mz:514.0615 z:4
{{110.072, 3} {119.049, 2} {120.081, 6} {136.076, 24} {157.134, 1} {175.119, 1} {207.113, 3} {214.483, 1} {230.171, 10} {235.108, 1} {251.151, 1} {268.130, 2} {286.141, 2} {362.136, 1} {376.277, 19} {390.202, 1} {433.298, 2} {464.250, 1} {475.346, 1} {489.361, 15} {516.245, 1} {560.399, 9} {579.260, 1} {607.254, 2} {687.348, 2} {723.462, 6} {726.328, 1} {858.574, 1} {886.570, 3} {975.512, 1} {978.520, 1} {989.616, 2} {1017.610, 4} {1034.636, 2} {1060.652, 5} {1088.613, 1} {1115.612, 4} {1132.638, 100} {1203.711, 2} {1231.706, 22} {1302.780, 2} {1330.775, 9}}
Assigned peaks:
- 376.277: y1
- 489.361: y2
- 560.399: y3
- 723.462: y4
- 886.570: b6
- 1017.610: b7
- 1132.638: b8
- 1231.706: b9
- 1330.775: b10
- 1115.612: b8-NH3
- 858.574: a6
- 989.616: a7
- 1203.711: a9
- 1302.780: a10
- 207.113: internal YA-CO
- 235.108: internal YA
- 136.076: immonium Y
- 230.171: cleaved tag
Peptide matches:
1) RK[TMT6plex]TVTAMDVVYALK[TMT6plex]	firm
Chemical formula: C87[13C]8H163N21[15N]2O24S
Calculated mass: 2052.2171 Da
Precursor error: -0.1 ppm
Bonds covered: 8 of 13
From protein: Histone H4 (H4C1, P62805)
Organism: Homo sapiens
Neutral mass: 2052.217 Da

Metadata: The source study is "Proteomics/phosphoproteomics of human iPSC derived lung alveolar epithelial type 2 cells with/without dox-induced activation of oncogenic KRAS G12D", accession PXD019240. organism=Homo sapiens. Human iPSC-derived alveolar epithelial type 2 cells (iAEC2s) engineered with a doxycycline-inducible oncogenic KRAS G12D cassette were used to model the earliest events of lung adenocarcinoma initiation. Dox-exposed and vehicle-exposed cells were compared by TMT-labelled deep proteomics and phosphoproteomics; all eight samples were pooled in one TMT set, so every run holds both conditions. Sample details: strain: iPSC line with NKX2-1 GFP and SFTPC tdTomato reporters; material: iPSC-derived alveolar epithelial type 2 cells; genotype: doxycycline-inducible KRAS G12D in AAVS1; extract: whole proteome; tmt mix: doxycycline vs vehicle. The peptides result from digestion with trypsin. Analysis was carried out on Q Exactive HF-X. The peak lists were processed by MaxQuant, which moves fragments of known charge to their 1+ m/z.